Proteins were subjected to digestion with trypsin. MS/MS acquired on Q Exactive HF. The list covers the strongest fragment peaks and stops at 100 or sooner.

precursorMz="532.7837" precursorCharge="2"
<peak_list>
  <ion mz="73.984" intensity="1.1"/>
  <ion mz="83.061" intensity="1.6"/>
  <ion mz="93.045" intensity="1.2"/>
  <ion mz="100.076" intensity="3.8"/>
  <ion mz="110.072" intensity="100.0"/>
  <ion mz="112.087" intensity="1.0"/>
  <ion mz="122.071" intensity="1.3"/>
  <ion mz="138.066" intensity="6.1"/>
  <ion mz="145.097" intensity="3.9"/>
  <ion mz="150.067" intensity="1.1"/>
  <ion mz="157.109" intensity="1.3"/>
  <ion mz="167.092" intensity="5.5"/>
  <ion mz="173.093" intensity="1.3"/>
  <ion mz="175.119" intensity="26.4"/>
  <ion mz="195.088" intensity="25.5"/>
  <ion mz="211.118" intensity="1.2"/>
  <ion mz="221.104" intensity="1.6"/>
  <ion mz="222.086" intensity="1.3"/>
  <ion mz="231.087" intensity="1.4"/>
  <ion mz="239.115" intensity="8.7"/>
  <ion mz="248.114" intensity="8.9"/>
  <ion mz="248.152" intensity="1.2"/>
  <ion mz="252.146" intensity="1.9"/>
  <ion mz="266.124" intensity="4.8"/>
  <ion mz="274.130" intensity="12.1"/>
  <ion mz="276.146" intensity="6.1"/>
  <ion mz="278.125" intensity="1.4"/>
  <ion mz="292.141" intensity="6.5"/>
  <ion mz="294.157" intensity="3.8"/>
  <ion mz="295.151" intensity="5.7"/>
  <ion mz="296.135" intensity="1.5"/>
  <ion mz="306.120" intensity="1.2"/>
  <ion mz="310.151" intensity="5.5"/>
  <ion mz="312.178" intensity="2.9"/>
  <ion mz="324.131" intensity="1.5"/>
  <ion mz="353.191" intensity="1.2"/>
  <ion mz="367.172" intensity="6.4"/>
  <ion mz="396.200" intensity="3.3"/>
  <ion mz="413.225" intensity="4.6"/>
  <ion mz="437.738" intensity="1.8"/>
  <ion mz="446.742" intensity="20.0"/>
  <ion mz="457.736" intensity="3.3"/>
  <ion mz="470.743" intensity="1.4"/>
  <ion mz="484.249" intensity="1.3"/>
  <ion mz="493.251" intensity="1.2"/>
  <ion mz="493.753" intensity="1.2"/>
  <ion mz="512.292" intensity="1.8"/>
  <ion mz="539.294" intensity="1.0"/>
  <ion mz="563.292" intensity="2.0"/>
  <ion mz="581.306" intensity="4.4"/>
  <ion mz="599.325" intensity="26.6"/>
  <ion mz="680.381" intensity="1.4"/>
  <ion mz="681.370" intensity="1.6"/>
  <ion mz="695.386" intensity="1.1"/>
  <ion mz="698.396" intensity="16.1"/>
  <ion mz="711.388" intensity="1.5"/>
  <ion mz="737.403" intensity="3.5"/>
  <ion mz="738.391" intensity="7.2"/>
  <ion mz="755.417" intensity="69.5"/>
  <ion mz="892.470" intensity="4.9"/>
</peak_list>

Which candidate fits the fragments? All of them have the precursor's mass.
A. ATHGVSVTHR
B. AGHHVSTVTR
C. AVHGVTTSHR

A. Counting the matched b and y ions gives 12 for A, 3 for B and 2 for C.

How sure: firm, 99%
Labelled peaks: 110.072: Imm-H | 112.087: Imm-R-NH3 | 145.097: a2 | 157.109: y1-H2O | 167.092: internal HG-CO | 173.093: b2 | 175.119: y1 | 195.088: internal HG | 211.118: internal TH-CO | 221.104: internal TH-H2O | 239.115: internal TH | 278.125: internal THG-H2O | 292.141: b3-H2O | 294.157: internal HGV | 295.151: y2-NH3 | 296.135: internal THG | 310.151: b3 | 312.178: y2 | 367.172: b4 | 396.200: y3-NH3 | 413.225: y3 | 437.738: y8-H2O^2 | 446.742: y8^2 | 512.292: y4 | 599.325: y5 | 680.381: y6-H2O | 681.370: y6-NH3 | 698.396: y6 | 737.403: y7-H2O | 738.391: y7-NH3 | 755.417: y7 | 892.470: y8